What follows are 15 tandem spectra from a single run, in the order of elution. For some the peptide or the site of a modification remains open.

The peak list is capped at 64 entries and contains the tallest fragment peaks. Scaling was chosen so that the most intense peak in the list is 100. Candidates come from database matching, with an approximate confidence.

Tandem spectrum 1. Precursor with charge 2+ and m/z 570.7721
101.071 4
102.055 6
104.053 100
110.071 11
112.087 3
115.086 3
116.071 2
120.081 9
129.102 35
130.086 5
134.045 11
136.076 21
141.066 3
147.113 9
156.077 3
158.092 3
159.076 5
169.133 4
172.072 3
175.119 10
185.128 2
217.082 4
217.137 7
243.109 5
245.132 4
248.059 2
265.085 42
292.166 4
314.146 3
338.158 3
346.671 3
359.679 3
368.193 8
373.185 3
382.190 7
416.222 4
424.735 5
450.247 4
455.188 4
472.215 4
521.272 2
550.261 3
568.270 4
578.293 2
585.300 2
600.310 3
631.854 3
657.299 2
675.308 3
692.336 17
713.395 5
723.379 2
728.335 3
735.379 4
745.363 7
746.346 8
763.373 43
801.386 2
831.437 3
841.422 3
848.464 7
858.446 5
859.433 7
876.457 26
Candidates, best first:
1) YKGTAGNALMD (very high, 98%)
Monoisotopic mass: 1139.5281 Da
Marked peaks: {"134.045": "y1", "265.085": "y2", "292.166": "b2", "521.272": "b5", "578.293": "b6", "692.336": "b7", "346.671": "b7++", "763.373": "b8", "382.190": "b8++", "876.457": "b9", "675.308": "b7-NH3", "338.158": "b7-NH3++", "745.363": "b8-H2O", "746.346": "b8-NH3", "373.185": "b8-H2O++", "858.446": "b9-H2O", "859.433": "b9-NH3", "735.379": "a8", "848.464": "a9", "141.066": "internal-GT-H2O", "159.076": "internal-GT", "172.072": "internal-GN", "185.128": "internal-AL", "217.137": "internal-LM-CO", "243.109": "internal-AGN", "245.132": "internal-LM", "314.146": "internal-AGNA", "104.053": "immonium M", "136.076": "immonium Y"}

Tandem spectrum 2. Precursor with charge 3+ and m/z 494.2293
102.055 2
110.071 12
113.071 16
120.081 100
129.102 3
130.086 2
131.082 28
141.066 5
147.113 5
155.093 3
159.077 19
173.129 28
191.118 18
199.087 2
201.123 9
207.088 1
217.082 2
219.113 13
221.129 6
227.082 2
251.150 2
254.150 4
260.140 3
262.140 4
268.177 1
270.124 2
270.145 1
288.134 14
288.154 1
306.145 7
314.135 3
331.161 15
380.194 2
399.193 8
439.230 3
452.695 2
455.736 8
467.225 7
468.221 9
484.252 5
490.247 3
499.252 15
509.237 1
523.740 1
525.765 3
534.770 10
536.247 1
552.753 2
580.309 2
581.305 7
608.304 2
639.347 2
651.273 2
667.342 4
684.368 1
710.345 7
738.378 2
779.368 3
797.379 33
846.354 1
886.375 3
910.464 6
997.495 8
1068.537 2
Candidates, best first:
1) GTFASLSELH(+15.99)C(+57.02)DK (moderate, 70%)
2) something else (very low, 30%)
Marked peaks: {"147.113": "y1", "262.140": "y2", "452.695": "y7++", "509.237": "y8++", "552.753": "y9++", "159.077": "b2", "306.145": "b3", "129.102": "y1-H2O", "130.086": "y1-NH3", "886.375": "y7-H2O", "141.066": "b2-H2O", "288.134": "b3-H2O", "131.082": "a2", "173.129": "internal-SL-CO", "191.118": "internal-FA-CO", "201.123": "internal-SL", "217.082": "internal-SE", "219.113": "internal-FA", "270.145": "internal-SLS-H2O", "288.154": "internal-SLS", "102.055": "immonium E", "110.071": "immonium H", "120.081": "immonium F"}

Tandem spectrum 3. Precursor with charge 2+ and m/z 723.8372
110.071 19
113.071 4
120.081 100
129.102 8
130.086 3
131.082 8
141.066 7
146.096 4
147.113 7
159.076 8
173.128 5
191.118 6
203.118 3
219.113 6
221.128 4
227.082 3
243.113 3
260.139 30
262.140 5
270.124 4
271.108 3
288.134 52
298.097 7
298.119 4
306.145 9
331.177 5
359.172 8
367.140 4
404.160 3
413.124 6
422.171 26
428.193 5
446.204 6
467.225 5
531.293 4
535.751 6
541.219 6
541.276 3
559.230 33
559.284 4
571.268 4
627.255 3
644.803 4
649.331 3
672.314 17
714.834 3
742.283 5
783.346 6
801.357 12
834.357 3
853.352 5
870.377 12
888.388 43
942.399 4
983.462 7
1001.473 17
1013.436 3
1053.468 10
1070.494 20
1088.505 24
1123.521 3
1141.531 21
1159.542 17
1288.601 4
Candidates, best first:
1) GTFAS(-18.01)LSELHC(+57.02)DK (high, 90%)
Monoisotopic mass: 1445.6609 Da
Marked peaks: {"147.113": "y1", "262.140": "y2", "422.171": "y3", "559.230": "y4", "672.314": "y5", "801.357": "y6", "888.388": "y7", "1001.473": "y8", "1070.494": "y9", "535.751": "y9++", "1141.531": "y10", "571.268": "y10++", "1288.601": "y11", "644.803": "y11++", "159.076": "b2", "306.145": "b3", "446.204": "b5", "559.284": "b6", "129.102": "y1-H2O", "130.086": "y1-NH3", "404.160": "y3-H2O", "541.219": "y4-H2O", "783.346": "y6-H2O", "870.377": "y7-H2O", "983.462": "y8-H2O", "1053.468": "y9-NH3", "1123.521": "y10-H2O", "141.066": "b2-H2O", "288.134": "b3-H2O", "359.172": "b4-H2O", "428.193": "b5-H2O", "541.276": "b6-H2O", "131.082": "a2", "531.293": "a6", "714.834": "precursor-H2O++", "191.118": "internal-FA-CO", "219.113": "internal-FA", "298.097": "internal-HC(+57.02)", "413.124": "internal-HC(+57.02)D", "467.225": "internal-SELH", "110.071": "immonium H", "120.081": "immonium F"}

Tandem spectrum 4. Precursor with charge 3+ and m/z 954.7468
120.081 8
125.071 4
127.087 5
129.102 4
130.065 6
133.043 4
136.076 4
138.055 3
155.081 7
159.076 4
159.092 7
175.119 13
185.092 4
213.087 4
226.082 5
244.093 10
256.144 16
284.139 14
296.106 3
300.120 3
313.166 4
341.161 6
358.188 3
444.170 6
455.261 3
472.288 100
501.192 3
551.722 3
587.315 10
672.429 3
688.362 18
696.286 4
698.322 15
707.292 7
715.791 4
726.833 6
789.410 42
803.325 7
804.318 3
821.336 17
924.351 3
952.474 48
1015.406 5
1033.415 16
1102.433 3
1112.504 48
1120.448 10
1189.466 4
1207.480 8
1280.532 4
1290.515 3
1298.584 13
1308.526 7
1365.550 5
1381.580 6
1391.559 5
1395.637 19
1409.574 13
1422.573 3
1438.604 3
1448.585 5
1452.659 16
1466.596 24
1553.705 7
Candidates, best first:
1) ENFC(+57.02)RNPDSSTTGPWC(+57.02)YTTDPTVR selected as M+1 (very high, 99%)
Monoisotopic mass: 2860.2181 Da
Marked peaks: {"175.119": "y1", "472.288": "y4", "587.315": "y5", "688.362": "y6", "789.410": "y7", "952.474": "y8", "1112.504": "y9", "1298.584": "y10", "1395.637": "y11", "698.322": "y11++", "1452.659": "y12", "726.833": "y12++", "1553.705": "y13", "244.093": "b2", "707.292": "b5", "821.336": "b6", "1033.415": "b8", "1120.448": "b9", "1207.480": "b10", "1308.526": "b11", "1409.574": "b12", "1466.596": "b13", "455.261": "y4-NH3", "226.082": "b2-H2O", "803.325": "b6-H2O", "1015.406": "b8-H2O", "1102.433": "b9-H2O", "551.722": "b9-H2O++", "1189.466": "b10-H2O", "1290.515": "b11-H2O", "1391.559": "b12-H2O", "696.286": "b12-H2O++", "1448.585": "b13-H2O", "1280.532": "a11", "1381.580": "a12", "1438.604": "a13", "127.087": "internal-GP-CO", "155.081": "internal-GP", "159.076": "internal-TG", "185.092": "internal-PD-CO", "213.087": "internal-PD", "256.144": "internal-PW-CO", "284.139": "internal-PW", "300.120": "internal-PDS", "341.161": "internal-GPW", "444.170": "internal-PWC(+57.02)", "501.192": "internal-GPWC(+57.02)", "120.081": "immonium F", "133.043": "immonium C(cam)", "136.076": "immonium Y", "159.092": "immonium W"}

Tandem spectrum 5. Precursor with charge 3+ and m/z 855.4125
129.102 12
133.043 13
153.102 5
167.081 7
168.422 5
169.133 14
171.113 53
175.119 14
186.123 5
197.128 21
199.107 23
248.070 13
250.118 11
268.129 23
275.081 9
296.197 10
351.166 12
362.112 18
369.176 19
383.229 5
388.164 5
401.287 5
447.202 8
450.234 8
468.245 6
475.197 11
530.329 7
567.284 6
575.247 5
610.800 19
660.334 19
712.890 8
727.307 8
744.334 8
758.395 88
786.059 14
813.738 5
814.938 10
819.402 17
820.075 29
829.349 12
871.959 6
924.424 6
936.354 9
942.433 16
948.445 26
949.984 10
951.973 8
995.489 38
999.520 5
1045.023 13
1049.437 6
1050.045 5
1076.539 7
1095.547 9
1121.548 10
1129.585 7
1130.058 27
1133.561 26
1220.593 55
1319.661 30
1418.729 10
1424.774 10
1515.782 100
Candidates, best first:
1) TP(+15.99)C(+57.02)TVSC(+57.02)NIPVVSGKEC(+57.02)EEIIR (moderate, 70%)
2) something else (very low, 30%)
Marked peaks: {"175.119": "y1", "401.287": "y3", "530.329": "y4", "819.402": "y6", "948.445": "y7", "1076.539": "y8", "1133.561": "y9", "567.284": "y9++", "1220.593": "y10", "610.800": "y10++", "1319.661": "y11", "660.334": "y11++", "1418.729": "y12", "1515.782": "y13", "758.395": "y13++", "814.938": "y14++", "871.959": "y15++", "951.973": "y16++", "995.489": "y17++", "1045.023": "y18++", "1095.547": "y19++", "575.247": "b5", "936.354": "b8", "1049.437": "b9", "169.133": "internal-PV-CO", "186.123": "internal-GK", "197.128": "internal-PV", "248.070": "internal-SC(+57.02)", "275.081": "internal-C(+57.02)N", "296.197": "internal-PVV", "362.112": "internal-SC(+57.02)N", "383.229": "internal-PVVS", "388.164": "internal-C(+57.02)NI", "475.197": "internal-SC(+57.02)NI", "133.043": "immonium C(cam)"}

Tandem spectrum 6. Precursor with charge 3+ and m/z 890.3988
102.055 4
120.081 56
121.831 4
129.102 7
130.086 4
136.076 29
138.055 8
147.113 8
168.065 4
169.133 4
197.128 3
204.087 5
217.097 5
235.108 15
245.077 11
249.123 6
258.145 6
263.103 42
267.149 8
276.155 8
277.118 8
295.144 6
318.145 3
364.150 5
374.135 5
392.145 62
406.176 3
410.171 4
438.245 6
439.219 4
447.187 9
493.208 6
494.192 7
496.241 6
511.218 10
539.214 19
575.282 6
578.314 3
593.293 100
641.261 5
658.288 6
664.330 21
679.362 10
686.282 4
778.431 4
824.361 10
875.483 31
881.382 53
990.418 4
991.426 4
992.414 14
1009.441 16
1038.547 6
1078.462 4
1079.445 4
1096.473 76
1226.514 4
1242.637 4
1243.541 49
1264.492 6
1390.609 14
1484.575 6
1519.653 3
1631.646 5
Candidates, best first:
1) SD(-18.01)DEIRYEC(+57.02)NYGFYPVTGSTVSK (very low, 10%)
2) SDD(-18.01)EIRYEC(+57.02)NYGFYPVTGSTVSK (very low, 10%)
3) S(-18.01)DDEIRYEC(+57.02)NYGFYPVTGSTVSK (very low, 5%)
4) something else (moderate, 75%)
Marked peaks, assuming the first: {"147.113": "y1", "578.314": "y6", "679.362": "y7", "778.431": "y8", "875.483": "y9", "438.245": "y9++", "1038.547": "y10", "1242.637": "y12", "990.418": "b8", "1264.492": "b10", "1484.575": "b12", "1631.646": "b13", "129.102": "y1-H2O", "130.086": "y1-NH3", "258.145": "internal-VTG", "102.055": "immonium E", "120.081": "immonium F", "136.076": "immonium Y", "991.426": "b8 iso1"}

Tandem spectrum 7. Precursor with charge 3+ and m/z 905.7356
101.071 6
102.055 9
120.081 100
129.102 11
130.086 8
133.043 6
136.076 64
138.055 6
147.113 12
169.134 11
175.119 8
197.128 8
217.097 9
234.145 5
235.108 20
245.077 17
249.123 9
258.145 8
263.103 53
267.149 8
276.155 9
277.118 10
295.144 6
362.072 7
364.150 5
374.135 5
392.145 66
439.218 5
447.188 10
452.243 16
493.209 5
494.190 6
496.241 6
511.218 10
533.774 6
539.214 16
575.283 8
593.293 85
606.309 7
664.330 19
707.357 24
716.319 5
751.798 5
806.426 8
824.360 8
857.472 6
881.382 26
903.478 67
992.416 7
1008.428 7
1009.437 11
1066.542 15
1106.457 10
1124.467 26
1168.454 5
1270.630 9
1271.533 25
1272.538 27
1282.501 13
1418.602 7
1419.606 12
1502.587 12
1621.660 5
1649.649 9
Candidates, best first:
1) SDDEIRYEC(+57.02)NYGFYPVTGS(+27.99)TVSK (low, 60%)
2) SDDEIRYEC(+57.02)NYGFYPVTGST(+27.99)VSK (very low, 25%)
3) something else (very low, 15%)
Marked peaks, assuming the first: {"147.113": "y1", "234.145": "y2", "606.309": "y6", "707.357": "y7", "806.426": "y8", "903.478": "y9", "452.243": "y9++", "1066.542": "y10", "533.774": "y10++", "1270.630": "y12", "716.319": "b6", "1008.428": "b8", "1168.454": "b9", "1282.501": "b10", "1502.587": "b12", "751.798": "b12++", "1649.649": "b13", "129.102": "y1-H2O", "130.086": "y1-NH3", "295.144": "y6-NH3++", "1621.660": "a13", "258.145": "internal-VTG", "102.055": "immonium E", "120.081": "immonium F", "133.043": "immonium C(cam)", "136.076": "immonium Y"}

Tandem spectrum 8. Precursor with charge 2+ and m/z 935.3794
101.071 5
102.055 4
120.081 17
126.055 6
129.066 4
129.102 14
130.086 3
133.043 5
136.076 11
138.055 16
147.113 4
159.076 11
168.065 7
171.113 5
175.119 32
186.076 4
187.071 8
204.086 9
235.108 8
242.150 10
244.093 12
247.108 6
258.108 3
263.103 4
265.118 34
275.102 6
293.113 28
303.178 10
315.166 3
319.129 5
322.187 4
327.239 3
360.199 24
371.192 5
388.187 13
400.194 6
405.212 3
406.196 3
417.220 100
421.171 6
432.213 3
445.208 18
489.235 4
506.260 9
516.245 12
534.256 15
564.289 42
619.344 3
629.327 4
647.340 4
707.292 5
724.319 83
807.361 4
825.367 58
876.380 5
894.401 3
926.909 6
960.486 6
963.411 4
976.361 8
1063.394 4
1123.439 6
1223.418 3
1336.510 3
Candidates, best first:
1) EYLGAIC(+57.02)SC(+47.98)TC(+57.02)FGGQR (high, 90%)
Monoisotopic mass: 1868.7492 Da
Marked peaks: {"175.119": "y1", "303.178": "y2", "360.199": "y3", "417.220": "y4", "564.289": "y5", "724.319": "y6", "825.367": "y7", "976.361": "y8", "1063.394": "y9", "1223.418": "y10", "1336.510": "y11", "293.113": "b2", "406.196": "b3", "534.256": "b5", "647.340": "b6", "894.401": "b8", "400.194": "y4-NH3", "707.292": "y6-NH3", "275.102": "b2-H2O", "388.187": "b3-H2O", "445.208": "b4-H2O", "516.245": "b5-H2O", "629.327": "b6-H2O", "102.055": "a1", "265.118": "a2", "506.260": "a5", "619.344": "a6", "129.066": "internal-GA", "171.113": "internal-LG", "242.150": "internal-LGA", "405.212": "internal-YLGA", "101.071": "immonium Q", "120.081": "immonium F", "133.043": "immonium C(cam)", "136.076": "immonium Y"}

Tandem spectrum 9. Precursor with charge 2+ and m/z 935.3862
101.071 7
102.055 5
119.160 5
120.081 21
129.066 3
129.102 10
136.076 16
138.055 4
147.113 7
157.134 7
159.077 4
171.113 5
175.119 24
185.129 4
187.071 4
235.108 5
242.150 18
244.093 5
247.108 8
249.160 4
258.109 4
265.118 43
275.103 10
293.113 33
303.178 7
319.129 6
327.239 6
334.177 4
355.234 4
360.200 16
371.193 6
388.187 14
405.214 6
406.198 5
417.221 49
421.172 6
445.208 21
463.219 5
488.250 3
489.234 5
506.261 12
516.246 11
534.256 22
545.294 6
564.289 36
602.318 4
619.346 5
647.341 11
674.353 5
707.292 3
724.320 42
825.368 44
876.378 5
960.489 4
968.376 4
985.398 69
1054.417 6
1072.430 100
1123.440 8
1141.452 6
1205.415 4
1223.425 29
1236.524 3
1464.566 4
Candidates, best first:
1) EYLGAIC(+47.98)SC(+57.02)TC(+57.02)FGGQR (high, 90%)
Monoisotopic mass: 1868.7492 Da
Marked peaks: {"175.119": "y1", "303.178": "y2", "360.200": "y3", "417.221": "y4", "564.289": "y5", "724.320": "y6", "825.368": "y7", "985.398": "y8", "1072.430": "y9", "1223.425": "y10", "1464.566": "y13", "293.113": "b2", "406.198": "b3", "463.219": "b4", "534.256": "b5", "647.341": "b6", "707.292": "y6-NH3", "968.376": "y8-NH3", "1054.417": "y9-H2O", "1205.415": "y10-H2O", "275.103": "b2-H2O", "388.187": "b3-H2O", "445.208": "b4-H2O", "516.246": "b5-H2O", "102.055": "a1", "265.118": "a2", "506.261": "a5", "619.346": "a6", "129.066": "internal-GA", "157.134": "internal-AI-CO", "171.113": "internal-LG", "185.129": "internal-AI", "242.150": "internal-LGA", "334.177": "internal-YLG", "355.234": "internal-LGAI", "405.214": "internal-YLGA", "101.071": "immonium Q", "120.081": "immonium F", "136.076": "immonium Y"}

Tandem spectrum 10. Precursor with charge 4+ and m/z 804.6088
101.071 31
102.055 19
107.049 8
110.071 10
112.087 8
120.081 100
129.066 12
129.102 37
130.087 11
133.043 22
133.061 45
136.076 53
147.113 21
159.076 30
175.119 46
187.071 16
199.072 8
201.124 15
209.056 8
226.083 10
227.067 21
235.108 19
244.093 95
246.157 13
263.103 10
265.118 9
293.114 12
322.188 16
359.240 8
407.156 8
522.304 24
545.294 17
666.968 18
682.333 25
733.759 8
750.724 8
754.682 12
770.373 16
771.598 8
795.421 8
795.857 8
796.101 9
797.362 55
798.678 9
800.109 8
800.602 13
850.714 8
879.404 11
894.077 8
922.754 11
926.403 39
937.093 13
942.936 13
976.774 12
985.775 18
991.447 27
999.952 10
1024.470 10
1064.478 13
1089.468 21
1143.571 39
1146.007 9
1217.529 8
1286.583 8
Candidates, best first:
1) DQYELLC(+57.02)LDNTRKPVDQYEDC(+57.02)YLAR + a calcium ion in place of two protons (+37.947 Da) (site open) (low, 40%)
2) something else (low, 60%)
Marked peaks: {"175.119": "y1", "246.157": "y2", "359.240": "y3", "522.304": "y4", "682.333": "y5", "797.362": "y6", "926.403": "y7", "1089.468": "y8", "1217.529": "y9", "937.093": "y22+++", "991.447": "y23+++", "244.093": "b2", "407.156": "b3", "999.952": "b16++", "666.968": "b16+++", "226.083": "b2-H2O", "227.067": "b2-NH3", "800.109": "precursor-H2O++++", "265.118": "internal-YE-CO", "293.114": "internal-YE", "101.071": "immonium Q", "102.055": "immonium E", "112.087": "immonium R-NH3", "133.043": "immonium C(cam)", "136.076": "immonium Y"}

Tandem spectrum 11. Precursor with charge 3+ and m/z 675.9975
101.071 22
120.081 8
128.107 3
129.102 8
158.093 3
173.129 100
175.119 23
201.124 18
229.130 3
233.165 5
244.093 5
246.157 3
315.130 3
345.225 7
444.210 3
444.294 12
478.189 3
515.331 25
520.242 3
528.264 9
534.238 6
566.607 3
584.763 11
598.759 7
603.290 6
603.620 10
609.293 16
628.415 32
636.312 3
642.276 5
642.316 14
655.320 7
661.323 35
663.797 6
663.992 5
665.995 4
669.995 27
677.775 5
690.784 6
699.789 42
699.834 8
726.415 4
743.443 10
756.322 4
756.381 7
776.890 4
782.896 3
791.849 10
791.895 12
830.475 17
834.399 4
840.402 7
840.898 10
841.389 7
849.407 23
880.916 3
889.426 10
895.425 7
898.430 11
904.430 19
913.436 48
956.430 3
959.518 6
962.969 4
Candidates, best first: none found

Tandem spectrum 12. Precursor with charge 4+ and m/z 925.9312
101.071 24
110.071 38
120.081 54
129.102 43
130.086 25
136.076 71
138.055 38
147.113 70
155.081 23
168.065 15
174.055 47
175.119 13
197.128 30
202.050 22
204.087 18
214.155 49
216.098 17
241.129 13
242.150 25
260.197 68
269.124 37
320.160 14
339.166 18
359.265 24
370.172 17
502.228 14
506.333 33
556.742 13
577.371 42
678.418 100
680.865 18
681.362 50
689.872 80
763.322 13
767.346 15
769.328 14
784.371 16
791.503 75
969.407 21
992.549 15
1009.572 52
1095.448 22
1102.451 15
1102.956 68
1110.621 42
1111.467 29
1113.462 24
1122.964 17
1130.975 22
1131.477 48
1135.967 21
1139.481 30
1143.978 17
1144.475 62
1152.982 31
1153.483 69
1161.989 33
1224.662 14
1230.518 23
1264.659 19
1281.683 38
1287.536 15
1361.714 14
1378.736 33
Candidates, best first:
1) QLNYQHSDGSYSTFGNHGGGNTPGNTW(+31.99)LTAFVLK (low, 40%)
2) something else (low, 60%)
Marked peaks: {"147.113": "y1", "260.197": "y2", "359.265": "y3", "506.333": "y4", "577.371": "y5", "678.418": "y6", "791.503": "y7", "1009.572": "y8", "1110.621": "y9", "1224.662": "y10", "1281.683": "y11", "1378.736": "y12", "689.872": "y12++", "242.150": "b2", "784.371": "b6", "1111.467": "b21++", "1161.989": "b22++", "129.102": "y1-H2O", "130.086": "y1-NH3", "992.549": "y8-NH3", "1264.659": "y11-NH3", "1361.714": "y12-NH3", "680.865": "y12-H2O++", "681.362": "y12-NH3++", "339.166": "b3-NH3", "502.228": "b4-NH3", "767.346": "b6-NH3", "969.407": "b8-NH3", "1113.462": "b10-NH3", "556.742": "b10-H2O++", "1102.956": "b21-NH3++", "1152.982": "b22-H2O++", "1153.483": "b22-NH3++", "1230.518": "b24-NH3++", "1287.536": "b25-NH3++", "101.071": "a1", "214.155": "a2", "155.081": "internal-PG", "216.098": "internal-NT", "269.124": "internal-PGN", "320.160": "internal-TAF", "370.172": "internal-GNTP", "110.071": "immonium H", "120.081": "immonium F", "136.076": "immonium Y"}

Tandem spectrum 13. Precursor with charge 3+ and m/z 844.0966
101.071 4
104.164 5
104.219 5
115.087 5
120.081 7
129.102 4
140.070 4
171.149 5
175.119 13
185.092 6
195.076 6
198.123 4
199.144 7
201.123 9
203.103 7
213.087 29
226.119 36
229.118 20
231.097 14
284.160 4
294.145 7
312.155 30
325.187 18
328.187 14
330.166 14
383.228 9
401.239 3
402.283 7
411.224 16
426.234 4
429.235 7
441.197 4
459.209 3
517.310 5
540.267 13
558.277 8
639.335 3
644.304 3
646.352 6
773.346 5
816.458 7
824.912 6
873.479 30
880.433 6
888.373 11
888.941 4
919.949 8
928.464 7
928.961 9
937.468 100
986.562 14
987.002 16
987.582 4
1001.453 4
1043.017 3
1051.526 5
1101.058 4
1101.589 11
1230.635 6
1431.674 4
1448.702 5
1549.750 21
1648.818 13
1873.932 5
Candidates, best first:
1) ETVVEVPQVTW(+31.99)EDIGGLEDVKR (high, 90%)
Monoisotopic mass: 2529.2599 Da
Marked peaks: {"175.119": "y1", "402.283": "y3", "517.310": "y4", "646.352": "y5", "816.458": "y7", "873.479": "y8", "986.562": "y9", "1101.589": "y10", "1230.635": "y11", "1448.702": "y12", "1549.750": "y13", "1648.818": "y14", "824.912": "y14++", "888.941": "y15++", "1873.932": "y16", "937.468": "y16++", "987.002": "y17++", "1051.526": "y18++", "1101.058": "y19++", "231.097": "b2", "330.166": "b3", "429.235": "b4", "558.277": "b5", "1431.674": "y12-NH3", "880.433": "y15-NH3++", "928.464": "y16-H2O++", "928.961": "y16-NH3++", "1043.017": "y18-NH3++", "213.087": "b2-H2O", "312.155": "b3-H2O", "411.224": "b4-H2O", "540.267": "b5-H2O", "639.335": "b6-H2O", "203.103": "a2", "401.239": "a4", "171.149": "internal-VV-CO", "198.123": "internal-PQ-CO", "199.144": "internal-VV", "201.123": "internal-TV", "226.119": "internal-PQ", "229.118": "internal-VE", "325.187": "internal-VPQ", "328.187": "internal-VVE", "426.234": "internal-PQVT", "644.304": "internal-PQVTW(+31.99)", "773.346": "internal-PQVTW(+31.99)E", "101.071": "immonium Q"}

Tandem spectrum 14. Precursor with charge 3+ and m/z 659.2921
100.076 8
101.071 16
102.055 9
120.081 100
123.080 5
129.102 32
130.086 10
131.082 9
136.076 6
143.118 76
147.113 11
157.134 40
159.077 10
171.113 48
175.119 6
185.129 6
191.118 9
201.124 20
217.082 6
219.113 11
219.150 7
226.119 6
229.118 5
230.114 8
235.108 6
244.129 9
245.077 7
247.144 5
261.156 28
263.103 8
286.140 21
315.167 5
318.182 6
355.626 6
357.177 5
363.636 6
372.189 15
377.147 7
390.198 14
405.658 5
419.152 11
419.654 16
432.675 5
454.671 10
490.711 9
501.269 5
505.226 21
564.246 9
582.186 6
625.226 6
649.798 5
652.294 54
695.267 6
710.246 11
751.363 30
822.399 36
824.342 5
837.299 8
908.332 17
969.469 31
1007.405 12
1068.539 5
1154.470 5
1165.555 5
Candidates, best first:
1) VADIEQQAVFAVFDENK and an iron(III) ion in place of three protons (+52.911 Da), position not fixed by the fragments (high, 90%)
Marked peaks: {"147.113": "y1", "261.156": "y2", "131.082": "y2++", "390.198": "y3", "505.226": "y4", "652.294": "y5", "751.363": "y6", "822.399": "y7", "969.469": "y8", "1068.539": "y9", "564.246": "y14+++", "171.113": "b2", "286.140": "b3", "837.299": "b7", "908.332": "b8", "1007.405": "b9", "1154.470": "b10", "129.102": "y1-H2O", "130.086": "y1-NH3", "244.129": "y2-NH3", "372.189": "y3-H2O", "143.118": "a2", "191.118": "internal-FA-CO", "201.124": "internal-DI-CO", "217.082": "internal-DE-CO", "219.113": "internal-FA", "219.150": "internal-VF-CO", "229.118": "internal-DI", "235.108": "internal-FD-CO", "245.077": "internal-DE", "247.144": "internal-VF", "263.103": "internal-FD", "318.182": "internal-AVF", "101.071": "immonium Q", "102.055": "immonium E", "120.081": "immonium F"}

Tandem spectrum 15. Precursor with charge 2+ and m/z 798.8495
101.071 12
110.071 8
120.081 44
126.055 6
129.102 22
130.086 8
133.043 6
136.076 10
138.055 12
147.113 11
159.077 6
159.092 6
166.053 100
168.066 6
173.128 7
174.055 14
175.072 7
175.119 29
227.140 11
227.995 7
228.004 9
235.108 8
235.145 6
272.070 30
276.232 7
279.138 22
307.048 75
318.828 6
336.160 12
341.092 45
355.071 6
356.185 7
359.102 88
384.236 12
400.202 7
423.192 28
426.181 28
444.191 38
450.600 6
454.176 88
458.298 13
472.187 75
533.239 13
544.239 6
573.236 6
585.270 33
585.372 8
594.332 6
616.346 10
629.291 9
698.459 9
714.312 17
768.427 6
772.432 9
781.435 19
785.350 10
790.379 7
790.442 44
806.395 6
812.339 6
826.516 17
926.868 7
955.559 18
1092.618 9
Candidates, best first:
1) C(+57.02)Q(-17.03)SLLEASSSQSGLM(+15.99) (moderate, 75%)
2) something else (very low, 25%)
Marked peaks: {"166.053": "y1", "279.138": "y2", "336.160": "y3", "423.192": "y4", "812.339": "y8", "272.070": "b2", "359.102": "b3", "472.187": "b4", "585.270": "b5", "714.312": "b6", "785.350": "b7", "533.239": "y5-H2O", "341.092": "b3-H2O", "454.176": "b4-H2O", "133.043": "a1", "444.191": "a4", "159.077": "internal-AS", "175.072": "internal-SS", "101.071": "immonium Q"}

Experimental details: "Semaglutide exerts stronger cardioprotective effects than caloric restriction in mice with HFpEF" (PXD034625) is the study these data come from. Organism: Mus musculus. Proteins from plasma digested with trypsin, peptides fractionated offline (Dionex Ultimate 3000), separated by Easy-nLC 1200 and measured on Orbitrap Exploris 480 or Q Exactive HF; DDA library runs, DIA for samples. Recorded for this sample: material: blood plasma. Peptides were produced with trypsin as the protease. Fragmentation: HCD.